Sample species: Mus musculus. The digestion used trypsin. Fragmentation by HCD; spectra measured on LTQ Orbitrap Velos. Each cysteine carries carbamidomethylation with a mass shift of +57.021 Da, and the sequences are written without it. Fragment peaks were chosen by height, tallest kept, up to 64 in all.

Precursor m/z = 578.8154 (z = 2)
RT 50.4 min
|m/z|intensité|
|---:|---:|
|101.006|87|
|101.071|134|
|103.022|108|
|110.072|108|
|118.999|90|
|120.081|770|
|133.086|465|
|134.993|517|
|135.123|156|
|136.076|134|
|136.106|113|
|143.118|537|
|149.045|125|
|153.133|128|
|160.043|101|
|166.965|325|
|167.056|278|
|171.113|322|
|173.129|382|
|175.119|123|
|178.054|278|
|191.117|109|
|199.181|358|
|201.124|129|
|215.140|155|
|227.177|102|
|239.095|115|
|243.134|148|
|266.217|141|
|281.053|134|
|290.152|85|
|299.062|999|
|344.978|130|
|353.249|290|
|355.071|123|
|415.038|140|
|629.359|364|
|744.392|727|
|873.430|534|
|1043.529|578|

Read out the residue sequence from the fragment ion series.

Neutral precursor mass: 1155.616 Da, from m/z 578.8154 at charge 2+.

y series, read from the C-terminus, beginning at water plus a proton (19.018):
y1 153.133: +134.115 = K(+6.02)
y2 266.217: +113.084 = L/I
y3 353.249: +87.032 = S
y5 629.359: +276.110 = a gap that could be E + F
y6 744.392: +115.033 = D
y7 873.430: +129.038 = E
y9 1043.529: +170.099 = a gap that could be A + V, or G + L/I
Last y ion to whole peptide (MH+): 113.09 = L/I

From these steps alone: L[gap 170.099]ED[gap 276.110]SLK[+6.0201]. Leu and Ile weigh the same, so both are written L.

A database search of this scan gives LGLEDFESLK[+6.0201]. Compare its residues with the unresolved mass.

GL accounts for the 170.099 gap (calc. 170.106).
FE accounts for the 276.110 gap (calc. 276.111).
The whole peptide comes to 1155.612 Da, against 1155.616 measured.

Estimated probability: 99%
What each peak is: 120.081 F immonium | 135.123 y1-18 | 136.106 y1-17 | 143.118 a2 | 153.133 y1 | 171.113 b2 | 173.129 int. SL-28 | 201.124 int. SL | 215.140 int. LE-28 | 243.134 int. LE | 266.217 y2 | 353.249 y3 | 629.359 y5 | 744.392 y6 | 873.430 y7 | 1043.529 y9